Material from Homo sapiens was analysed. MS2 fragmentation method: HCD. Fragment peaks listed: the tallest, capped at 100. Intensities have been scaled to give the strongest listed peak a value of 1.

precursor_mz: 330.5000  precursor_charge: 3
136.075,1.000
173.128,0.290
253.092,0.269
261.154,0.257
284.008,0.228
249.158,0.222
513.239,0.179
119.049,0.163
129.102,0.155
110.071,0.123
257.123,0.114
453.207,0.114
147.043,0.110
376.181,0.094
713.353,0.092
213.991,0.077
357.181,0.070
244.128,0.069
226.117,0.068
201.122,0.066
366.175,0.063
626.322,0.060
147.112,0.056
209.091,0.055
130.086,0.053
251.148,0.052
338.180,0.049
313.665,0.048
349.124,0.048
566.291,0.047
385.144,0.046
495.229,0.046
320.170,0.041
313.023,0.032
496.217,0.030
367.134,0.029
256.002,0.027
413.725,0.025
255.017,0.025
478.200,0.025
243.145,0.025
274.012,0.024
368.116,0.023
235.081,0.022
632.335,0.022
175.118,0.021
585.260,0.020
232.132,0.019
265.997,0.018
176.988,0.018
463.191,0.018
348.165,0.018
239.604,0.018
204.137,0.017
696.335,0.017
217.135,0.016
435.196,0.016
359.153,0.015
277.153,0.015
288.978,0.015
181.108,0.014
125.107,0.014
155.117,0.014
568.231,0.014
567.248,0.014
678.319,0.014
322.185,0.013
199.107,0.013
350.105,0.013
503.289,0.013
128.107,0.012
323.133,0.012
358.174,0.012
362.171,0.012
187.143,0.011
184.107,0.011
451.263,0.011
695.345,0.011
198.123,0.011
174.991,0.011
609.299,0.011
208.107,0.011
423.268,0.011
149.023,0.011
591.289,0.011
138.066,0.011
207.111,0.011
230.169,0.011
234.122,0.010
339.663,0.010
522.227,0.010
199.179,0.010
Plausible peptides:
* YISIHN[Deamidated]LE (high)
Mods: deamidation on N6 | Intensity explained: 40% | Bonds covered: 5 of 7 | Protein match: Cathepsin K (CTSK, P43235) | Position in protein: 56-63 | Observed mass: 988.478 Da
Peak labels:
136.08: Imm-Y
249.16: a2+
513.24: y4+
110.07: Imm-H
257.12: y4++
376.18: y3+
713.35: y6+
357.18: y6++
626.32: y5+
313.67: y5++
495.23: y4-H2O+
496.22: y4-NH3+
413.73: y7++
696.34: y6-NH3+
359.15: y3-NH3+
695.35: y6-H2O+
609.30: y5-NH3+